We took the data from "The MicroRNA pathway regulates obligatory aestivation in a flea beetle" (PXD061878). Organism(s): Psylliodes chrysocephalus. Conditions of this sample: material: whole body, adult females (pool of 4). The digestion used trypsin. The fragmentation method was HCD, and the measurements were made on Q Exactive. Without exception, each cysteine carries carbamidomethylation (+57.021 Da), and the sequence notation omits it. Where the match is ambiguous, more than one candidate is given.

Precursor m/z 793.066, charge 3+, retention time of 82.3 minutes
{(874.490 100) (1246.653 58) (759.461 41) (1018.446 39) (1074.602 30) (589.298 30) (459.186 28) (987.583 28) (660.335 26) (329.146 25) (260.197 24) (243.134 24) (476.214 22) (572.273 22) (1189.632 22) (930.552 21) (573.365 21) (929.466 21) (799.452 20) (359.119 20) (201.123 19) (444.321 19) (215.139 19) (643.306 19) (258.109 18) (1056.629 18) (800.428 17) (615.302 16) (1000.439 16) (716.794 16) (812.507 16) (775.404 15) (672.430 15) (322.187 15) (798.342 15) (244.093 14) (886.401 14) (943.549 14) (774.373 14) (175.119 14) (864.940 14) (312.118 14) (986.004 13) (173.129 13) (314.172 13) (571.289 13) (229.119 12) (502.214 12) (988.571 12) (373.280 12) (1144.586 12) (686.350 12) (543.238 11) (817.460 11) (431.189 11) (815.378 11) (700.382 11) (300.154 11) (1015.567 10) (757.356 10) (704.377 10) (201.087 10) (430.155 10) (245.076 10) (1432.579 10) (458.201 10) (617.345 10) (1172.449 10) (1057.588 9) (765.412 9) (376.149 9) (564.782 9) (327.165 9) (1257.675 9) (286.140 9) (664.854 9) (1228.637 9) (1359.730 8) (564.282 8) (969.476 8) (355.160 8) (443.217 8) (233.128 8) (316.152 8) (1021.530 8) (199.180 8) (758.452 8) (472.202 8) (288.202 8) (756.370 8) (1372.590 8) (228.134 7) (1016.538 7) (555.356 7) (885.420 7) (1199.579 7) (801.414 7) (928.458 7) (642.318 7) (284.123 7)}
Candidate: QEAFLANEDLGDSLDSVEALIK, firm, 99%
Calculated mass: 2376.1697 Da; Bonds covered: 18 of 21; Residues the ladder does not order: Q1-E2, E8-D9, I21-K22
Peak assignments: int. SL-CO = 173.13; int. EA = 201.09; int. SL = 201.12; int. DL = 229.12; int. NE = 244.09; int. ED = 245.08; b2 = 258.11; y2 = 260.20; int. DLG = 286.14; int. VEA = 300.15; b3-NH3 = 312.12; int. EAL = 314.17; int. DSL = 316.15; b3 = 329.15; int. NED = 359.12; y3 = 373.28; int. ANED = 430.16; y4 = 444.32; b4-H2O = 458.20; b4-NH3 = 459.19; int. NEDL = 472.20; b4 = 476.21; y5-H2O = 555.36; b5-H2O = 571.29; b5-NH3 = 572.27; y5 = 573.37; b5 = 589.30; b6-H2O = 642.32; b6-NH3 = 643.31; b6 = 660.34; y6 = 672.43; b7-H2O = 756.37; b7-NH3 = 757.36; y7 = 759.46; b7 = 774.37; y8 = 874.49; b8-H2O = 885.42; b8-NH3 = 886.40; y9 = 987.58; b9-H2O = 1000.44; b9 = 1018.45; y10-NH3 = 1057.59; y10 = 1074.60; y11 = 1189.63; y12-H2O = 1228.64; y12 = 1246.65; y13 = 1359.73; b13-H2O = 1372.59